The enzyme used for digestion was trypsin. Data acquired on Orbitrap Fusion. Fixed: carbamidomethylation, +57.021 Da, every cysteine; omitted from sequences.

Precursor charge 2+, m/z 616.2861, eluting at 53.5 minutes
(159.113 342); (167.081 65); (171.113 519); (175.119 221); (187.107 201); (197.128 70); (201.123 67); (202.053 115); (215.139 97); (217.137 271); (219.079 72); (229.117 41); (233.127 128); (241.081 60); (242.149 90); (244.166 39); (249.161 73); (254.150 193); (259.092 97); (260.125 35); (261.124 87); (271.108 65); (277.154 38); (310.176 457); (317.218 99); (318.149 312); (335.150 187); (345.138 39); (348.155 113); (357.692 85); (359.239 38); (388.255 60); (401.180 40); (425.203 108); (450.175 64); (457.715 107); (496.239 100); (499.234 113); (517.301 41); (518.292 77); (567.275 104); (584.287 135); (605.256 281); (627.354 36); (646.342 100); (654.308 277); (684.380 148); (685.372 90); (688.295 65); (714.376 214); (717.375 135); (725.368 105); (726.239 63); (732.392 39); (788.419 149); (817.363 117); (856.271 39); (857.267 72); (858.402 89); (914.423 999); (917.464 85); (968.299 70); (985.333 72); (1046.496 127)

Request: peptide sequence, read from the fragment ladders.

Charge 2+ and m/z 616.2861 put the neutral mass of the precursor at 1230.558 Da.

y ions in order from the C-terminus, measured from water plus a proton (19.018):
y2 310.176: +291.158 = possibly K + Y
y3 425.203: +115.027 = D
y4 496.239: +71.036 = A
y5 567.275: +71.036 = A
y6 654.308: +87.033 = S
y7 817.363: +163.055 = Y
y8 914.423: +97.060 = P
From the final y ion to the whole peptide (MH+): 317.14 = unidentified residues

b series, read from the N-terminus, starting from a proton (1.007):
b2 171.113: +170.106 = possibly A + V, or G + L/I
b3 318.149: +147.036 = M(+15.99)

Result: <170.106>M(ox)PYSAAD<291.158>, incomplete where a mass is shown.

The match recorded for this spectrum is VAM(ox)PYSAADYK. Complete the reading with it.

- VA: calculated 170.106, observed 170.106
- YK: calculated 291.158, observed 291.158
Calculated mass 1230.559 Da; observed 1230.558 Da.

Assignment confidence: 99%
Peak labels: 310.176: y2+, 425.203: y3+, 496.239: y4+, 567.275: y5+, 654.308: y6+, 817.363: y7+, 914.423: y8+, 457.715: y8++, 171.113: b2+, 318.149: b3+, 254.150: b3-CH4SO+, 858.402: b9-CH4SO+, 584.287: parent-CH4SO++, 345.138: int. SAAD, 348.155: int. PYS, 605.256: int. PYSAAD